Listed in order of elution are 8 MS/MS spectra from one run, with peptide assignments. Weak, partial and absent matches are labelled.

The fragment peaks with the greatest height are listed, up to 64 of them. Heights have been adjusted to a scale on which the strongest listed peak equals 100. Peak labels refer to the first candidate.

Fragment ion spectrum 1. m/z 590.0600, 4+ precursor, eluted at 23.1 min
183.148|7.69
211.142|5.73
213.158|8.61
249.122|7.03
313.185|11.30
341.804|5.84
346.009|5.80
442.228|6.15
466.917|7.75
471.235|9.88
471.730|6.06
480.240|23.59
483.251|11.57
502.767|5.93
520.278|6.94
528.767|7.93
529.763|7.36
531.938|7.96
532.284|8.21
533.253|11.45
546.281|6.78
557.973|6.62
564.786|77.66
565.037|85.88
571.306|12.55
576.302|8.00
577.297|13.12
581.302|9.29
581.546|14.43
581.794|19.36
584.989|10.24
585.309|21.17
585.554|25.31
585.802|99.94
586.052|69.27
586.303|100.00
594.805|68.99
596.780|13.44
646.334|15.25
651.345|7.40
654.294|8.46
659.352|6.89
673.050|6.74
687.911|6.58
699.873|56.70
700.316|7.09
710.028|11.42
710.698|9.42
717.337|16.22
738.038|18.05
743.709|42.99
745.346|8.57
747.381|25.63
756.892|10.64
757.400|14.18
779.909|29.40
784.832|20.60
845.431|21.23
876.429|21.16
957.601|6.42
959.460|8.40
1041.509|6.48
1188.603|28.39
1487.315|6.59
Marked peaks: nothing assigned
Candidates: no reliable match

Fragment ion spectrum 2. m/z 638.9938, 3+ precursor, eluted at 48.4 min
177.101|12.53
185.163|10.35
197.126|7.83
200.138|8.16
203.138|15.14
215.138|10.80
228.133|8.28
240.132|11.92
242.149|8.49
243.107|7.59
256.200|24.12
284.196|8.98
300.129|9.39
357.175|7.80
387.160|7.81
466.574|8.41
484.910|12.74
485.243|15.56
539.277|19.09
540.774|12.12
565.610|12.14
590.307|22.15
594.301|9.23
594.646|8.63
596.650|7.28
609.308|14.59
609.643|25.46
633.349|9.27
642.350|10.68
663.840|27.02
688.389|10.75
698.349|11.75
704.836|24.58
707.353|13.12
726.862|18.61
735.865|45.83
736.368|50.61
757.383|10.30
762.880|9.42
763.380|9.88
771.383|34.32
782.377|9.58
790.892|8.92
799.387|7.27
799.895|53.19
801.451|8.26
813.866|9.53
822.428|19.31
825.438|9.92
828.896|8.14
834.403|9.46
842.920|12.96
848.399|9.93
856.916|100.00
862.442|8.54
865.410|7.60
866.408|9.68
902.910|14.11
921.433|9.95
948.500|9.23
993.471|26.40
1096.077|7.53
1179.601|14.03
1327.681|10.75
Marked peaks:
200.138: int. NI-CO
203.138: y2
228.133: int. NI
243.107: int. AGN
300.129: int. GAGN
357.175: y4-NH3
540.774: b11²⁺
590.307: b12²⁺
663.840: b13²⁺
698.349: b14-H2O²⁺
707.353: b14²⁺
726.862: b15-H2O²⁺
735.865: b15²⁺
736.368: b15²⁺ iso1
771.383: b16²⁺
782.377: b7
790.892: b17-H2O²⁺
799.895: b17²⁺
834.403: y18-H2O²⁺
848.399: b18-NH3²⁺
856.916: b18²⁺
1179.601: b12
Candidates:
1. TKEQASHLGGAVFSGAGNIA - 0.90

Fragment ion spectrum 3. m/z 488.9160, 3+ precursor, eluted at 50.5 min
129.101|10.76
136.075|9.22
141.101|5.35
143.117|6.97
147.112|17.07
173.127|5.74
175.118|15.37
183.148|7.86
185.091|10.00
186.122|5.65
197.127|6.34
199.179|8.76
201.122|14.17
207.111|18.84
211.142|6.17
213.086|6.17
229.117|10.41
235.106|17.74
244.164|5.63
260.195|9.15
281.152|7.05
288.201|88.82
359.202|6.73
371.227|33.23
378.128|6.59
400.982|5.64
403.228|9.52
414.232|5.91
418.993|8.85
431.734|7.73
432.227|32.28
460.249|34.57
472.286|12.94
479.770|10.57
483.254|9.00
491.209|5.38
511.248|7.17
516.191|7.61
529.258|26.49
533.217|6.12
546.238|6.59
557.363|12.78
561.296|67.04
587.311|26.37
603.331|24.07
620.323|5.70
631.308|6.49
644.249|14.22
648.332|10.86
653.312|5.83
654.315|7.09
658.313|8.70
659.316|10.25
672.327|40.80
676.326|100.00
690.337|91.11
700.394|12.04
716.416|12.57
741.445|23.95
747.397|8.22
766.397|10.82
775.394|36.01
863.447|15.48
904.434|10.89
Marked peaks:
141.101: b2-H2O²⁺
175.118: y1
186.122: b1
201.122: int. LD-CO
229.117: int. LD
281.152: y5²⁺
288.201: y2
378.128: int. DDF
403.228: y3
414.232: b3
460.249: y4
491.209: int. LDDF
511.248: b4-H2O
529.258: b4
561.296: y5
631.308: y11-H2O²⁺
648.332: a5
658.313: b5-H2O
672.327: y6-H2O
676.326: b5
690.337: y6
747.397: a6
775.394: b6
904.434: b7
Candidates:
1. [Carbamidomethyl]-KLDDFVETGDIR - 0.65
2. K[Carbamidomethyl]LDDFVETGDIR - 0.15
3. KLD[Carbamidomethyl]DFVETGDIR - 0.05

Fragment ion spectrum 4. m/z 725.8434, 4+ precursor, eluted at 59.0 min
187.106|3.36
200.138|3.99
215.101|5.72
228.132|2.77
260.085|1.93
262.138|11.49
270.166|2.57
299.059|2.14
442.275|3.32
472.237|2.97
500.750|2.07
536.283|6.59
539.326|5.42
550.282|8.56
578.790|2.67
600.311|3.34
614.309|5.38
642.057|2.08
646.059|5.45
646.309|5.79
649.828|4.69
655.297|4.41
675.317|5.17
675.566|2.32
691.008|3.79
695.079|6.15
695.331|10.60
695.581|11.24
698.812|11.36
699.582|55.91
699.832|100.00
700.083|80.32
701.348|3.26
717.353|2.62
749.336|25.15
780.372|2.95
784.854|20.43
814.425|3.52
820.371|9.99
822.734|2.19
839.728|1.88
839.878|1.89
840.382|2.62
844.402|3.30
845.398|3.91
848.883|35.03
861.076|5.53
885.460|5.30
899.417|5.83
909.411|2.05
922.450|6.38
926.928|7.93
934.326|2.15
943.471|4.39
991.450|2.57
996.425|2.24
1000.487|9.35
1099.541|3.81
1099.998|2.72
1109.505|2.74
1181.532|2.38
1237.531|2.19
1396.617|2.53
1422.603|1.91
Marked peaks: nothing assigned
Candidates: not identified

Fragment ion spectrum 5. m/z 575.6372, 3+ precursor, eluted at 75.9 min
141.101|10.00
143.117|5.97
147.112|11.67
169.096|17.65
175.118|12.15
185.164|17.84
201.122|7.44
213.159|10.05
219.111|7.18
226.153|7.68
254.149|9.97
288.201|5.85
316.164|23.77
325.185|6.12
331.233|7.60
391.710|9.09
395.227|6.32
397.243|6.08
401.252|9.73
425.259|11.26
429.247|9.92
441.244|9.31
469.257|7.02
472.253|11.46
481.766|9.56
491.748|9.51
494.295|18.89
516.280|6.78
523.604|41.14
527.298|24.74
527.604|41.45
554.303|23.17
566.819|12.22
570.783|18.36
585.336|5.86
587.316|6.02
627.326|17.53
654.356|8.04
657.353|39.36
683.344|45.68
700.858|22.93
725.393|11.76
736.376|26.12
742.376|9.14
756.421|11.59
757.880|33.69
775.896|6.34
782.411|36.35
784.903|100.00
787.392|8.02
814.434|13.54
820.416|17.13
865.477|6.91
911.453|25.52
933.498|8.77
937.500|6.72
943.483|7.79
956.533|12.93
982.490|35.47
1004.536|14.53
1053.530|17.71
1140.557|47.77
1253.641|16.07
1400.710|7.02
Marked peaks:
141.101: int. PA-CO
169.096: int. PA
175.118: y1
201.122: int. LS
219.111: int. AF
226.153: a2
254.149: b2
288.201: y2
316.164: int. PAF
325.185: b3
391.710: y6²⁺
425.259: y3
429.247: int. PAFL
472.253: b4
491.748: y8²⁺
516.280: int. PAFLS
523.604: y14³⁺
554.303: y4
570.783: y10²⁺
585.336: b5
587.316: int. PAFLSA
627.326: y11²⁺
654.356: b6-H2O
683.344: y5
700.858: y12²⁺
725.393: b7-H2O
736.376: y13²⁺
775.896: b14²⁺
782.411: y6
784.903: y14²⁺
814.434: b8
911.453: y7
943.483: b9
982.490: y8
1053.530: y9
1140.557: y10
1253.641: y11
1400.710: y12
Candidates:
1. [Carbamidomethyl]-VPAFLSAAEVEEHLR - 0.80

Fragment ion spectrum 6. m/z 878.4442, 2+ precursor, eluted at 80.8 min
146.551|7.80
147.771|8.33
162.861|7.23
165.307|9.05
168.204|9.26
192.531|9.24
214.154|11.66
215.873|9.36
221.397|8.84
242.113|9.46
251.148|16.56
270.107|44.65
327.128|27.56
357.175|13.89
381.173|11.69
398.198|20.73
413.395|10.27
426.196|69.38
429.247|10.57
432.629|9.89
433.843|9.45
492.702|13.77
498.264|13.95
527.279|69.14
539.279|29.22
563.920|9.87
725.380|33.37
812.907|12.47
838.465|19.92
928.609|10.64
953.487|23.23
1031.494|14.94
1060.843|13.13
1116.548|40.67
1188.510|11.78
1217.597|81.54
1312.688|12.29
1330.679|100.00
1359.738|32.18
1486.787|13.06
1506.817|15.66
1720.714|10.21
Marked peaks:
242.113: a2
270.107: b2
327.128: b3
381.173: int. PPGE
398.198: a4
426.196: b4
527.279: y5
539.279: b5
725.380: y7
838.465: y8
953.487: y9
1031.494: b9
1116.548: y10
1217.597: y11
1330.679: y12
Candidates:
1. [Carbamidomethyl]-DPGVITYDLPTPPGEK - 0.45
2. D[Carbamidomethyl]PGVITYDLPTPPGEK - 0.20

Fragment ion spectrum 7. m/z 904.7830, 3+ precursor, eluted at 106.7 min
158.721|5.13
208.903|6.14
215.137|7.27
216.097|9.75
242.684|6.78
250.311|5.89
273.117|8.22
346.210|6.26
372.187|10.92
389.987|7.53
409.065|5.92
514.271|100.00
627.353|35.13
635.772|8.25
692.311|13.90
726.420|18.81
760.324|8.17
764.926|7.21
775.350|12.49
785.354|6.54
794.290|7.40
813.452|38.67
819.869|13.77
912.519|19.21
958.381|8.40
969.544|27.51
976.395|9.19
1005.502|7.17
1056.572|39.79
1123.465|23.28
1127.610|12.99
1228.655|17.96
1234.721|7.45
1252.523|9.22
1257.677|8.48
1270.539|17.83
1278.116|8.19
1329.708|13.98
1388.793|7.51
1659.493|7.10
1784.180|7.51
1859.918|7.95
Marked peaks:
215.137: int. LT
216.097: b2
273.117: b3
372.187: b4
514.271: y4
627.353: y5
726.420: y6
760.324: b7
813.452: y7
912.519: y8
958.381: b9-H2O
969.544: y9
976.395: b9
1056.572: y10
1123.465: b10
1127.610: y11
1228.655: y12
1252.523: b11-H2O
1270.539: b11
1329.708: y13
Candidates:
1. [Carbamidomethyl]-ASGVC[Carbamidomethyl]IDSEFFLTTASGVSVLPQNR - 0.40

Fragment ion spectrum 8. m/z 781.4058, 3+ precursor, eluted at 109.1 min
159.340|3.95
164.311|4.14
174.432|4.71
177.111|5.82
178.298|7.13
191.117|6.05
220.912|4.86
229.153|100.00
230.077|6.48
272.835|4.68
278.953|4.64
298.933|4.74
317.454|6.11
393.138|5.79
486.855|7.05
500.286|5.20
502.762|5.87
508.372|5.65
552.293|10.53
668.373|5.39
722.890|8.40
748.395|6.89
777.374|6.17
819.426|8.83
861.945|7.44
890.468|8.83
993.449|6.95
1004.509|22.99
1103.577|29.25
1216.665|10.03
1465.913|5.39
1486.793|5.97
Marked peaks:
229.153: y2
230.077: int. DN
393.138: int. DNY
502.762: b11²⁺
552.293: b12²⁺
722.890: b15²⁺
748.395: b7
819.426: b8
890.468: b9
1004.509: b11
1103.577: b12
1216.665: b13
Candidates:
1. TPHLDALAAGGVLLDNYYTQPL - 0.90

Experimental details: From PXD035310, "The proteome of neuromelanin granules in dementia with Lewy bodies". The sample was prepared from Homo sapiens. Proteolytic enzyme: trypsin. How were the spectra acquired? On Orbitrap Fusion Lumos, using HCD.